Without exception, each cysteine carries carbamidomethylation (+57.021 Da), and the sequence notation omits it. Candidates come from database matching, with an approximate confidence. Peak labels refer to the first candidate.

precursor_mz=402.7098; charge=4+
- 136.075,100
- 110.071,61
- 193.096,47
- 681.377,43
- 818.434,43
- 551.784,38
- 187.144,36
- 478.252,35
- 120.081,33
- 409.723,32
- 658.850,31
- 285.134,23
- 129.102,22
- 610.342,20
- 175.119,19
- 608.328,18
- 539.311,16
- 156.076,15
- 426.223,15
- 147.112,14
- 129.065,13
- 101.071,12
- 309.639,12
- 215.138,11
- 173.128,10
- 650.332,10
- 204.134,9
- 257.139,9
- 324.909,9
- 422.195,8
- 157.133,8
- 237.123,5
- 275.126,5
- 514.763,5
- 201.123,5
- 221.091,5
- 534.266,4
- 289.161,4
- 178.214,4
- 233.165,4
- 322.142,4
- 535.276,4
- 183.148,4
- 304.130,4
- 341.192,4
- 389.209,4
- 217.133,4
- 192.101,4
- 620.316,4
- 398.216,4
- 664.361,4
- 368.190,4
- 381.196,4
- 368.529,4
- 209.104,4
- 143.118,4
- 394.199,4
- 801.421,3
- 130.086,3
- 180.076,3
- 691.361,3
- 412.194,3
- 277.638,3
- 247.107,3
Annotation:
| m/z | ion |
|---|---|
| 175.12 | y1 +R |
| 289.16 | y2 +N |
| 426.22 | y3 +H |
| 539.31 | y4 +L |
| 610.34 | y5 +A |
| 681.38 | y6 +A |
| 341.19 | y6^2 |
| 818.43 | y7 +H |
| 409.72 | y7^2 |
| 478.25 | y8^2 +H |
| 551.78 | y9^2 +F |
| 368.19 | y9^3 |
| 608.33 | y10^2 +I |
| 658.85 | y11^2 +T |
| 129.07 | b2 +AG |
| 664.36 | y6-NH3 |
| 801.42 | y7-NH3 |
| 650.33 | y11-NH3^2 |
| 101.07 | a2 |
| 187.14 | TI-CO internal |
| 193.10 | GY-CO internal |
| 209.10 | HA internal |
| 215.14 | TI internal |
| 221.09 | GY internal |
| 257.14 | FH-CO internal |
| 275.13 | HH internal |
| 285.13 | FH internal |
| 304.13 | GYT-H2O internal |
| 322.14 | GYT internal |
| 398.22 | IFH internal |
| 422.20 | FHH internal |
| 535.28 | IFHH internal |
| 110.07 | H immonium |
| 120.08 | F immonium |
| 136.08 | Y immonium |
| 368.53 | y9^3 13C |
Candidate sequences:
  AGYTIFHHAALHNR	firm
PTMs: none | Formula: C73H106N24O18 | Calculated mass: 1606.8117 Da | Mass error: -1.0 ppm | Intensity explained: 80% | Bonds covered: 12 of 13 | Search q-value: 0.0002 | Precursor neutral mass: 1606.810 Da | Peptide ends: one end was not made by the enzyme | Order not fixed by the main ion series: A1-G2

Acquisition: Recorded for this sample: run type: standard; material: synthetic tryptic peptide pool. MS2 spectra: HCD, acquired on Orbitrap Fusion ETD. Material: synthetic peptides.